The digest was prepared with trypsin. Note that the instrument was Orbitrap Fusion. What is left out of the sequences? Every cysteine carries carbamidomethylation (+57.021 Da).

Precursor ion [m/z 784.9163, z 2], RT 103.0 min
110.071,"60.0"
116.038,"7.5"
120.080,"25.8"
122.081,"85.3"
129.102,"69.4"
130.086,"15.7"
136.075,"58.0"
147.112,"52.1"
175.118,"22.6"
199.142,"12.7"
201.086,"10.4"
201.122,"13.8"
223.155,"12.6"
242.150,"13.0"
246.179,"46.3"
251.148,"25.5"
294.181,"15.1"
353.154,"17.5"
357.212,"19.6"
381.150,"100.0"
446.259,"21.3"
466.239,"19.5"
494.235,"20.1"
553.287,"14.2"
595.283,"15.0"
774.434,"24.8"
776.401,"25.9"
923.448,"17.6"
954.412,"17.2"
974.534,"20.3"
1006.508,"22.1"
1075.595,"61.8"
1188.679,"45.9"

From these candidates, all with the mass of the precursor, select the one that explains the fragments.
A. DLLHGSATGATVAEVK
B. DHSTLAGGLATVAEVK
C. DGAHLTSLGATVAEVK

Which one? C, DGAHLTSLGATVAEVK. Match counts for b and y ions: 5 for A, 4 for B and 10 for C.

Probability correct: 99%
Ions assigned: 147.112 [y1 +K], 246.179 [y2 +V], 446.259 [y4 +AE], 774.434 [y8], 1075.595 [y11 +TSL], 1188.679 [y12 +L], 381.150 [b4], 494.235 [b5 +L], 595.283 [b6 +T], 923.448 [b10], 129.102 [y1-H2O], 130.086 [y1-NH3], 357.212 [y3-H2O], 553.287 [b12-H2O²⁺], 353.154 [a4], 466.239 [a5], 776.401 [parent-NH3²⁺], 201.086 [AE internal], 201.122 [SL internal], 223.155 [HL-CO internal], 242.150 [LGA internal], 251.148 [HL internal], 110.071 [immonium H]